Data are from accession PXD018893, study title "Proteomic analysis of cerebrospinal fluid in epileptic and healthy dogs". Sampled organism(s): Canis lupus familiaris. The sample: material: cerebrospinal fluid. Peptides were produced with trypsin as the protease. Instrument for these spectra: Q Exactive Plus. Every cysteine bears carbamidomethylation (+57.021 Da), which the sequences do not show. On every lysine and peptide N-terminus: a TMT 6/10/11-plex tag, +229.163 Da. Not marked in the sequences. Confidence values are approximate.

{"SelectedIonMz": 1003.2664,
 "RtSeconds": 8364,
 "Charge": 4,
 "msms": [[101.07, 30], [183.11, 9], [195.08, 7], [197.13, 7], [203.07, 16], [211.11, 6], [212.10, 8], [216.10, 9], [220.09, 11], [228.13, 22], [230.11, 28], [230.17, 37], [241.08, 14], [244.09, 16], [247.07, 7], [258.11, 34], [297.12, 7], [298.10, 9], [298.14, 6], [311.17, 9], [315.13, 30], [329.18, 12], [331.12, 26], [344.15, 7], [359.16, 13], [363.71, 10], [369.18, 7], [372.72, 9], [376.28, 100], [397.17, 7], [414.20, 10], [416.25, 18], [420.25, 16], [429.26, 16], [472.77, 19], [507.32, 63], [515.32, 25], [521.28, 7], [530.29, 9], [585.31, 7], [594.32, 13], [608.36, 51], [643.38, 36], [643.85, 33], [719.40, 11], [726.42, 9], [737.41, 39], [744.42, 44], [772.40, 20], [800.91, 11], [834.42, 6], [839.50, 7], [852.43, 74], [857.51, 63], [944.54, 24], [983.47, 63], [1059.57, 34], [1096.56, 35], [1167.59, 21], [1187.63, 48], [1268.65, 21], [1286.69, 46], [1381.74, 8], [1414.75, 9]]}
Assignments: 101.07 is immonium Q; 203.07 is int(SD); 212.10 is int(QT-H2O); 216.10 is int(NT); 228.13 is int(VQ); 230.11 is int(QT); 230.17 is tag ion; 244.09 is int(DQ); 258.11 is int(QE); 297.12 is int(QEG-H2O); 311.17 is int(VQT-H2O); 315.13 is int(QEG); 329.18 is int(VQT); 331.12 is int(SDQ); 344.15 is int(NTQ); 359.16 is int(TQE); 376.28 is y1; 414.20 is int(VQEG); 416.25 is b1; 507.32 is y2; 515.32 is b2; 608.36 is y3; 643.38 is b3; 719.40 is y4-H2O; 737.41 is y4; 744.42 is b4; 834.42 is y5-H2O; 839.50 is b5-H2O; 852.43 is y5; 857.51 is b5; 944.54 is b6; 1059.57 is b7; 1187.63 is b8; 1286.69 is b9; 1414.75 is b10
Best candidate: WVQTLSDQVQEGVLNTQVTQELTALM[+15.9949]DETMK (confidence 99%)
PTMs: oxidation on M26
Molecular formula: C167[13C]8H287N41[15N]2O59S2
Monoisotopic mass: 4009.0430 Da
Precursor error: -1.6 ppm
Explained intensity: 71%
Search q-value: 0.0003
Measured neutral mass: 4009.036 Da
Residues the ladder does not order: E11-M26